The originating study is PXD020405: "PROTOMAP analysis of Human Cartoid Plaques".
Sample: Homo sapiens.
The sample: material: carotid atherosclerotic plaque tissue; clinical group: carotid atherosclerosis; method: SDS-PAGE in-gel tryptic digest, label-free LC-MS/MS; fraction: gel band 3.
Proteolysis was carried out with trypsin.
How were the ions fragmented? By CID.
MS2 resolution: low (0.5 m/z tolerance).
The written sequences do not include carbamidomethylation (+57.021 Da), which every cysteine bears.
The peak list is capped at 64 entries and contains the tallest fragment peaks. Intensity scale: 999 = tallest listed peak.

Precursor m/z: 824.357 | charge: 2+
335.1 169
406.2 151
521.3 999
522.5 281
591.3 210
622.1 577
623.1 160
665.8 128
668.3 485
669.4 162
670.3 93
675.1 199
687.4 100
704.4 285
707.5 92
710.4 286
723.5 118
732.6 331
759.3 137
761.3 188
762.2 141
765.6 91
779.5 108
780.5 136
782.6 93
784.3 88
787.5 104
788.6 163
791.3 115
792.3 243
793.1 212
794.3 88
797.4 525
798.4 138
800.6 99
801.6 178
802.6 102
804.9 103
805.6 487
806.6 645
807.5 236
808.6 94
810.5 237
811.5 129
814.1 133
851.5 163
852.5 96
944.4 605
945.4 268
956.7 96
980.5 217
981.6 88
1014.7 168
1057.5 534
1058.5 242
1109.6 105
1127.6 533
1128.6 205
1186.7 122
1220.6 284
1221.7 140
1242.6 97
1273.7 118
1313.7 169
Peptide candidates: {"ALDQYLM(ox)EFN(deam)ACR": "very high, 99%"}
Molecular formula: C70H106N18O24S2 | Share of listed intensity explained: 55% | Backbone bonds with an ion: 10 of 12 | Protein's organism: Homo sapiens | Neutral mass: 1646.699 Da
What each peak is: y2 at 335.1 | y3 at 406.2 | y4 at 521.3 | y4 iso1 at 522.5 | b5 at 591.3 | y5 at 668.3 | y5 iso1 at 669.4 | y10²⁺ at 675.1 | b6-NH3 at 687.4 | b6 at 704.4 | y11²⁺ at 732.6 | y6 at 797.4 | y6 iso1 at 798.4 | b7 at 851.5 | b7 iso1 at 852.5 | y7 at 944.4 | y7 iso1 at 945.4 | b8 at 980.5 | b8 iso1 at 981.6 | y8 at 1057.5 | y8 iso1 at 1058.5 | b9-H2O at 1109.6 | b9 at 1127.6 | b9 iso1 at 1128.6 | y9 at 1220.6 | y9 iso1 at 1221.7 | b10 at 1242.6 | b11 at 1313.7